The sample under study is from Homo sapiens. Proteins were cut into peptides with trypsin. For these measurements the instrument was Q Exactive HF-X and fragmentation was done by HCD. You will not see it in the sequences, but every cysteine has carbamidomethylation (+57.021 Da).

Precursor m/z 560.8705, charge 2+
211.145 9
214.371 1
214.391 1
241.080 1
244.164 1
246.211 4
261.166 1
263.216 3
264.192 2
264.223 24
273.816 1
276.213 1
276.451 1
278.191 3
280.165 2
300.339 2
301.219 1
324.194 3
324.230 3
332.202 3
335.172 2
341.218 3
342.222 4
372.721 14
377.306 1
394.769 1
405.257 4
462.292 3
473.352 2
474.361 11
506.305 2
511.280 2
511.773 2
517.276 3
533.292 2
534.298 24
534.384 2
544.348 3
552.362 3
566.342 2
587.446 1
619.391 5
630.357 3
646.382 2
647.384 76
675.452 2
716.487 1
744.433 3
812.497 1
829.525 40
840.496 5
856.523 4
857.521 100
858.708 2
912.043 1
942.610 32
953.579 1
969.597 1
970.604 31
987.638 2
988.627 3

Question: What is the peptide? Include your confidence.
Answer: R[Label:13C(6)]LEEIPLIK[Label:2H(4)]
Confidence: confident, 99%
Competing matches: none found

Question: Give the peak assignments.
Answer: 264.223 y2 +IK[Label:2H(4)], 377.306 y3 +L, 474.361 y4 +P, 587.446 y5 +I, 716.487 y6 +E, 276.213 b2 +R[Label:13C(6)]L, 405.257 b3 +E, 534.298 b4 +E, 647.384 b5 +I, 324.194 b5^2, 744.433 b6 +P, 372.721 b6^2, 857.521 b7 +L, 970.604 b8 +I, 246.211 y2-18, 517.276 b4-17, 630.357 b5-17, 840.496 b7-17, 953.579 b8-17, 506.305 a4, 619.391 a5, 829.525 a7, 942.610 a8, 552.362 p-17^2, 211.145 int. IP, 324.230 int. IPL

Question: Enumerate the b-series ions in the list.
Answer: b2, b3, b4, b5, b6, b7 and b8.